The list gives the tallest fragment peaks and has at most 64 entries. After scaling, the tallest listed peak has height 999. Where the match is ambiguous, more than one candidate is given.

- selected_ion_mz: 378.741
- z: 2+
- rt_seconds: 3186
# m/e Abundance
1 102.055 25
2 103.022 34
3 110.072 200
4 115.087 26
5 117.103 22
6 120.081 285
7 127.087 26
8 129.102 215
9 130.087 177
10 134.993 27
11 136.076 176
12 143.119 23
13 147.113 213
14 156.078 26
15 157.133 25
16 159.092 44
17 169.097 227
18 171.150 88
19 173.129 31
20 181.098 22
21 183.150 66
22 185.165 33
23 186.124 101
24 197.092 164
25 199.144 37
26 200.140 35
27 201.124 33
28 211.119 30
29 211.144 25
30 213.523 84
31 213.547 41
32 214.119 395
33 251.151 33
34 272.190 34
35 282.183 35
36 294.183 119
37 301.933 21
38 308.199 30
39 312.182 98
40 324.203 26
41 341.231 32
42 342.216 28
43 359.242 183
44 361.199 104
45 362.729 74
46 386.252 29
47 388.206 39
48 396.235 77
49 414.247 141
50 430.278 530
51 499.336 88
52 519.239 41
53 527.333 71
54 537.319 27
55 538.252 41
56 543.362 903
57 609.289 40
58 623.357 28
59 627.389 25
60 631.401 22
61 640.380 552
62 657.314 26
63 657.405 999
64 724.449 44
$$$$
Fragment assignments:
m/z 657.405: y6
m/z 543.362: y5
m/z 640.380: y6-NH3
m/z 430.278: y4
m/z 214.119: b2
m/z 359.242: y3
m/z 197.092: b2-NH3
m/z 186.124: a2
m/z 341.231: y3-H2O
m/z 342.216: y3-NH3
Leading candidate: VNLALAR - 95%
PTMs: none; Intensity explained: 52%; Backbone bonds with an ion: 4 of 6; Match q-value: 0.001; Order not shown by the fragments: L5-R7

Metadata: Species: Mus musculus. Recorded for this sample: strain: C57BL/10J; extract: SDS lysate, MED FASP LysC and trypsin digest. The protein sample was treated with trypsin for digestion. Spectra were recorded on Q Exactive HF using HCD fragmentation.